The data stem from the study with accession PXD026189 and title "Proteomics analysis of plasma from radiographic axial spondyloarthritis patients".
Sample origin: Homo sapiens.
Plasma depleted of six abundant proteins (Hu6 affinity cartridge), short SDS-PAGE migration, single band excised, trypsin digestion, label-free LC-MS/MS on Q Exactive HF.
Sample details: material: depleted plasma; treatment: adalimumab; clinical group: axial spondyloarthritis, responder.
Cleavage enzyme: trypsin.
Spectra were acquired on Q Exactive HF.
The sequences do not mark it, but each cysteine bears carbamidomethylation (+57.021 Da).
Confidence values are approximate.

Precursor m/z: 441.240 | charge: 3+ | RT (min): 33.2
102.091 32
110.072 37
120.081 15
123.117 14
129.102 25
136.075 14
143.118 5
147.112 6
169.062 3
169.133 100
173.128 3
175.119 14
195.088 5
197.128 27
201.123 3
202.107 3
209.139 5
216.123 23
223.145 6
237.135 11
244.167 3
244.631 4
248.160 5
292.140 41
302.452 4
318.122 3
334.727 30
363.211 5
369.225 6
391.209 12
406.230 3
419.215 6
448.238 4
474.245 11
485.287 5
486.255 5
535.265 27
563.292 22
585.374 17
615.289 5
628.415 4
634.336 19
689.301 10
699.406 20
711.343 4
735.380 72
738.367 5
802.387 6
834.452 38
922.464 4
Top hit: PVPGHVTVSICR
Probability correct: 99%
PTMs: only the fixed ones
Chemical formula: C57H96N18O16S
Cleavages seen: 8 of 11
Source protein: Alpha-2-macroglobulin (A2M, P01023)
Residues: 259-270
Organism: Homo sapiens
Neutral mass: 1320.698 Da
Order taken from the database: P1-V2, P3-G4, I10-C11
Interpreted peaks: y1 (175.119) | y3 (448.238) | y4 (535.265) | y5 (634.336) | y6 (735.380) | y7 (834.452) | y8^2 (486.255) | y10^2 (563.292) | b2 (197.128) | b5^2 (244.631) | y2-NH3 (318.122) | b10-H2O^2 (485.287) | a2 (169.133) | internal VT-CO (173.128) | internal GH (195.088) | internal VT (201.123) | internal HV-CO (209.139) | internal HV (237.135) | internal PGH (292.140) | internal VPGH (391.209) | Imm-H (110.072)